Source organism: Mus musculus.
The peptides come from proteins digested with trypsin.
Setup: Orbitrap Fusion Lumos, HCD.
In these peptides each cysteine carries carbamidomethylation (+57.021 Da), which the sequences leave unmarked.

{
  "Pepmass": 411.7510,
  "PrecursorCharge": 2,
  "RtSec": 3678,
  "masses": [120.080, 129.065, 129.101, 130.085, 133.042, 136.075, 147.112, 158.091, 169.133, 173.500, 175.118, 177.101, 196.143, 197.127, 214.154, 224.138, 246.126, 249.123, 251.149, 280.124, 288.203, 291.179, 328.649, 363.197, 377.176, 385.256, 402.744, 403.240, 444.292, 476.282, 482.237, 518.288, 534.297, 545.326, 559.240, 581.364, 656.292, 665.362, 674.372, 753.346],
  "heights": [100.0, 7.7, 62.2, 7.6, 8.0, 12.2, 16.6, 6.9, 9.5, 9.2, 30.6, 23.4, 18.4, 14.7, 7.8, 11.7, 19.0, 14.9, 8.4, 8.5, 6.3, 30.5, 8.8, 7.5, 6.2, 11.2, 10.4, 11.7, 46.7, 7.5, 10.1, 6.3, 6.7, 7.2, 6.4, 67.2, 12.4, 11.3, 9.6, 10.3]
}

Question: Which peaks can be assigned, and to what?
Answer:
175.12 y1
288.20 y2
444.29 y4
291.18 y5^2
158.09 y1-NH3
224.14 b2-H2O
214.15 a2
402.74 precursor-H2O^2
403.24 precursor-NH3^2

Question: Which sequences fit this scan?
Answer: QLHGVLR
Probability correct: 95%

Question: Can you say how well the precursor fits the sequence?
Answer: Expected m/z 411.7509; deviation +0.3 ppm.

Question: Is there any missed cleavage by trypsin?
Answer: Zero.